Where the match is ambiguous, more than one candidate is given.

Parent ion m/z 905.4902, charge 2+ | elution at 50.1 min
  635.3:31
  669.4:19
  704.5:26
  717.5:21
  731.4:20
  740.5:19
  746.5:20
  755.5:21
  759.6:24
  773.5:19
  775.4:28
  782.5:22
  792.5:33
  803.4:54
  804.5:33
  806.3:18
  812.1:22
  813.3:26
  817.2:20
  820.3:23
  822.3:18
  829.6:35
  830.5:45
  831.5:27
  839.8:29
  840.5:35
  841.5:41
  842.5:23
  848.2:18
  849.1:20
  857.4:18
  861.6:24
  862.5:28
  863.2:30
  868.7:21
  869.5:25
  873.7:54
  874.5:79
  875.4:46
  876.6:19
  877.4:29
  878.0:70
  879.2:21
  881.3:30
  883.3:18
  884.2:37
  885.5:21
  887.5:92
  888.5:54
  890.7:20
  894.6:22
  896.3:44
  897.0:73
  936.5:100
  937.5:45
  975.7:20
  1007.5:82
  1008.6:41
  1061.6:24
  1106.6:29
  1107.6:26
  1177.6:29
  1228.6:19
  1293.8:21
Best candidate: VFC[+57.0215]LLAVAPGAHSQVQL
Match confidence: 0.90
Error: +2.8 ppm
Intensity explained: 31%
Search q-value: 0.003
Specificity: one end was not made by the enzyme
Labelled peaks:
  635.3:31 = unassigned
  669.4:19 = unassigned
  704.5:26 = b6
  717.5:21 = unassigned
  731.4:20 = unassigned
  740.5:19 = unassigned
  746.5:20 = unassigned
  755.5:21 = unassigned
  759.6:24 = unassigned
  773.5:19 = unassigned
  775.4:28 = a7
  782.5:22 = y7 or y15++
  792.5:33 = unassigned
  803.4:54 = b7
  804.5:33 = b7 M+1
  806.3:18 = unassigned
  812.1:22 = unassigned
  813.3:26 = unassigned
  817.2:20 = unassigned
  820.3:23 = unassigned
  822.3:18 = unassigned
  829.6:35 = unassigned
  830.5:45 = unassigned
  831.5:27 = unassigned
  839.8:29 = unassigned
  840.5:35 = unassigned
  841.5:41 = unassigned
  842.5:23 = unassigned
  848.2:18 = unassigned
  849.1:20 = unassigned
  857.4:18 = unassigned
  861.6:24 = unassigned
  862.5:28 = unassigned
  863.2:30 = unassigned
  868.7:21 = unassigned
  869.5:25 = unassigned
  873.7:54 = unassigned
  874.5:79 = b8
  875.4:46 = b8 M+1
  876.6:19 = unassigned
  877.4:29 = unassigned
  878.0:70 = unassigned
  879.2:21 = unassigned
  881.3:30 = unassigned
  883.3:18 = unassigned
  884.2:37 = unassigned
  885.5:21 = unassigned
  887.5:92 = unassigned
  888.5:54 = unassigned
  890.7:20 = unassigned
  894.6:22 = unassigned
  896.3:44 = precursor-H2O++
  897.0:73 = unassigned
  936.5:100 = y9
  937.5:45 = y9 M+1
  975.7:20 = unassigned
  1007.5:82 = y10
  1008.6:41 = y10 M+1
  1061.6:24 = unassigned
  1106.6:29 = y11
  1107.6:26 = unassigned
  1177.6:29 = y12
  1228.6:19 = unassigned
  1293.8:21 = unassigned

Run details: Sample details: run type: standard; material: synthetic tryptic peptide pool. Acquired on Orbitrap Fusion ETD with CID. Low-resolution MS/MS; allow 0.5 m/z on fragment masses. No biological sample was used; the peptides were synthesised.